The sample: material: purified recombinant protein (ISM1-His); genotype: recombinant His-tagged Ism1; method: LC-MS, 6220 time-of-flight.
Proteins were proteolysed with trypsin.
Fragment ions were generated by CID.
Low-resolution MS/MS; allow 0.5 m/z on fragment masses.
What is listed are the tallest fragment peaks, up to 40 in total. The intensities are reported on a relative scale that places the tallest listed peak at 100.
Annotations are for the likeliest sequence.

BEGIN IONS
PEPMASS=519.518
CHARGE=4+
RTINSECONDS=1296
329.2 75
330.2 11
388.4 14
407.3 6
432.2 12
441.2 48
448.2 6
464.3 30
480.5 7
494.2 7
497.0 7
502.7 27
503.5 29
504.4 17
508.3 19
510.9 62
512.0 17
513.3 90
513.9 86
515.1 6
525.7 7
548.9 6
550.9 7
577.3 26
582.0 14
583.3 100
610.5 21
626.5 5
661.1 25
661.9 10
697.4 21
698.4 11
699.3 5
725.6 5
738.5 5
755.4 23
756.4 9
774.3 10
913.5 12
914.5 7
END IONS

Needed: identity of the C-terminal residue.
Arginine (R).

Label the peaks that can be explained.
  329.2 y3+
  513.3 y9++
  582.0 y10++
  388.4 y10+++
  610.5 y11++
  407.3 y11+++
  661.1 y12++
  441.2 y12+++
  725.6 y13++
  774.3 y14++
  548.9 y15+++
  432.2 b3+
  626.5 b5+
  755.4 b6+
  913.5 b8+
  525.7 b9++
  583.3 b15+++ or y5-NH3+
  756.4 b6+ 13C
  914.5 b8+ 13C

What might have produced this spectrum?
QRFPPETGHPSLQRDGPR - 99%

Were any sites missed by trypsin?
Yes: after R2 and R14 (2 in all).

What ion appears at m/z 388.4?
It is y10+++ at m/z 388.4: the last 10 residues (HPSLQRDGPR), charge 3+.

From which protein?
Isthmin-1 (Ism1, A2ATD1), residues 74 to 91.

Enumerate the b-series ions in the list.
b3, b5, b6, b8 and b9.